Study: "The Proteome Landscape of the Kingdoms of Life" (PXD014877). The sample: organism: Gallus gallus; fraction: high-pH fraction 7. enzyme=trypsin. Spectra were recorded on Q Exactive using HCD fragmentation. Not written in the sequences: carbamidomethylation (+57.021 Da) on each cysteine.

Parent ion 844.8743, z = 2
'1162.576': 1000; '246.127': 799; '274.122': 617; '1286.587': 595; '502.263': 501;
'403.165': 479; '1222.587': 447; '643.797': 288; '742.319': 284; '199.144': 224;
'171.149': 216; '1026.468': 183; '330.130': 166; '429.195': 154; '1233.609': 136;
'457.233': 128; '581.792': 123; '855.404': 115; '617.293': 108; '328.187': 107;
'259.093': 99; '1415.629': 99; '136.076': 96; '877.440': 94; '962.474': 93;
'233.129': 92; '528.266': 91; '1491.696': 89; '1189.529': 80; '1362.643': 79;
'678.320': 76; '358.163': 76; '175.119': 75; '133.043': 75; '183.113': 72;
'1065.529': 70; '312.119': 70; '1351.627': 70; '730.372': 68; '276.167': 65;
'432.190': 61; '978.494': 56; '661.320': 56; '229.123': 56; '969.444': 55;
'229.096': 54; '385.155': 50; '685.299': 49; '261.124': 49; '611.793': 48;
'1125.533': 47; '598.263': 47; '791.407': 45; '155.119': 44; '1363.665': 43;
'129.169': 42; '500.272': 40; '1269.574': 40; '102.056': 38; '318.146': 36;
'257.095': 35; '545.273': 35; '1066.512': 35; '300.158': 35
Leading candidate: CLEPYGNLGSFM[+15.9949]ER
Assignment confidence: 0.99
Calculated mass: 1687.7334 Da
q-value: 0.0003
Measured neutral mass: 1687.734 Da
Order not fixed by the main ion series: C1-L2, F11-E13
Interpreted peaks: imm(E) at 102.056, a1 at 133.043, imm(Y) at 136.076, y1 at 175.119, internal PY-28 at 233.129, a2 at 246.127, internal PY at 261.124, b2 at 274.122, internal PYG at 318.146, b3-18 at 385.155, b3 at 403.165, internal PYGN at 432.190, internal PYGNL at 545.273, y4 at 598.263, y11-64^2+ at 611.793, y11^2+ at 643.797, y6-64 at 678.320, y5 at 685.299, y6 at 742.319, y7-64 at 791.407, y7 at 855.404, y9-64 at 962.474, y8 at 969.444, y9 at 1026.468, y10-64 at 1125.533, y10 at 1189.529, y11-64 at 1222.587, y11 at 1286.587, y12-64 at 1351.627, y12 at 1415.629
Likely co-fragmented peptide: VVEEAPSTFLDPETR, charge 2, m/z 845.42; its peaks: b2 at 199.144, y2 at 276.167, b3 at 328.187, b4 at 457.233, y4 at 502.263, b5 at 528.266, y5 at 617.293, y6 at 730.372, y7 at 877.440, y8 at 978.494, y9 at 1065.529, y10 at 1162.576, y11 at 1233.609, y13 at 1491.696